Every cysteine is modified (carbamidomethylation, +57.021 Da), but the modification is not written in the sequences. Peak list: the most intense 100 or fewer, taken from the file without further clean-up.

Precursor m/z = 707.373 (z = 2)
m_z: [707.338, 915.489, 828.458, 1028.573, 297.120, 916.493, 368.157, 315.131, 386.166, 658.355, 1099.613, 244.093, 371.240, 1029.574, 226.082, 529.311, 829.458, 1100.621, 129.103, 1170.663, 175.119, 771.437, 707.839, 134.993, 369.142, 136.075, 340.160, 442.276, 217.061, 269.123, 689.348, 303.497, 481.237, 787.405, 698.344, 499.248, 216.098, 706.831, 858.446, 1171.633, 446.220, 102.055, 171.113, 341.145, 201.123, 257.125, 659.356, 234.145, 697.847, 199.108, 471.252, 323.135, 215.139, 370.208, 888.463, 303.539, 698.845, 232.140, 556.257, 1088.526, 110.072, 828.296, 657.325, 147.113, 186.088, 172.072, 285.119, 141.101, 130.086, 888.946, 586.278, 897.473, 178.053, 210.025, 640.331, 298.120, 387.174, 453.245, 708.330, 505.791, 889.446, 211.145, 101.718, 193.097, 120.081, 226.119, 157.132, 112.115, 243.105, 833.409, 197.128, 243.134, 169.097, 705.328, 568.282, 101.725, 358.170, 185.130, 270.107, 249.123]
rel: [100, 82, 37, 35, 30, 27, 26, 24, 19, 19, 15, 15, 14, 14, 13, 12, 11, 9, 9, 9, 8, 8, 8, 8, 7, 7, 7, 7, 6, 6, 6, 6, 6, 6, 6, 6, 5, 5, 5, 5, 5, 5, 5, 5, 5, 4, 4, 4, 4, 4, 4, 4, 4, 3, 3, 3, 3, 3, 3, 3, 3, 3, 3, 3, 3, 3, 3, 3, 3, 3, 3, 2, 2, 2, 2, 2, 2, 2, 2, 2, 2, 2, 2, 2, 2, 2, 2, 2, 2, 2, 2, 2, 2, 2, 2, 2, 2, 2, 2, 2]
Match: ENAALSGLESAPVR
Confidence: 99%
Alternative assignments: none found
Formula: C59H100N18O22
Monoisotopic mass: 1412.7260 Da
Intensity explained: 61%
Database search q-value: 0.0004
Protein: Class I SAM-dependent methyltransferase (KB449_11400, A0ABT6TFF1)
Protein positions: 155-168
Fragment matches: {"175.119": "y1", "371.240": "y3", "442.276": "y4", "529.311": "y5", "658.355": "y6", "771.437": "y7", "828.458": "y8", "915.489": "y9", "1028.573": "y10", "1099.613": "y11", "244.093": "b2", "315.131": "b3", "386.166": "b4", "499.248": "b5", "586.278": "b6", "897.473": "y9-H2O", "226.082": "b2-H2O", "297.120": "b3-H2O", "368.157": "b4-H2O", "369.142": "b4-NH3", "481.237": "b5-H2O", "102.055": "a1", "216.098": "a2", "358.170": "a4", "141.101": "internal AP-CO", "157.132": "internal AL-CO", "169.097": "internal AP", "171.113": "internal GL", "185.130": "internal AL", "186.088": "internal NA", "197.128": "internal PV", "201.123": "internal LS", "215.139": "internal LE-CO", "243.134": "internal LE", "257.125": "internal NAA", "370.208": "internal NAAL", "659.356": "y6 iso1", "829.458": "y8 iso1", "916.493": "y9 iso1", "1029.574": "y10 iso1", "1100.621": "y11 iso1"}

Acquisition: Sampled organism(s): Cohnella sp. Recorded for this sample: strain: 56 VKM B-36720; genome: JAZDQE000000000; material: culture supernatant (secretome); extract: in-gel tryptic digest. The proteins underwent trypsin digestion. The instrument in this experiment was Q Exactive HF; ions were fragmented by HCD.